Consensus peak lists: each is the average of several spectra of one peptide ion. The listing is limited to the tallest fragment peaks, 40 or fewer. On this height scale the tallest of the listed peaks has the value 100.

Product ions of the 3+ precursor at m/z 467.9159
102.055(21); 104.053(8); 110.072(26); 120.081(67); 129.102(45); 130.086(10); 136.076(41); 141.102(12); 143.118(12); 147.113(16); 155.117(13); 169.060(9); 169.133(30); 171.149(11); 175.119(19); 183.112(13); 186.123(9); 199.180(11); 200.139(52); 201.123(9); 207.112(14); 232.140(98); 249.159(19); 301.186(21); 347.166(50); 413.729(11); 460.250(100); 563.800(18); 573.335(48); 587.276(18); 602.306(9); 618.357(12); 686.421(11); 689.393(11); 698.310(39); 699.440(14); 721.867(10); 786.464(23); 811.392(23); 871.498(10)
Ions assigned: 175.12 y1, 232.14 y2, 347.17 y3, 460.25 y4, 573.34 y5, 686.42 y6, 871.50 y8, 169.06 b2-H2O, 698.31 b7-H2O, 811.39 b8-H2O, 102.06 a1, 186.12 int(KG)
Best match: EGESKGQLLLDGR (near certain)
Modifications: none; Molecular formula: C58H100N18O22; Calculated mass: 1400.7260 Da; From protein: NADP/NAD-dependent aldehyde dehydrogenase PuuC (puuC, P23883)

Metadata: Organism: Escherichia coli. Ion dissociation was performed by HCD.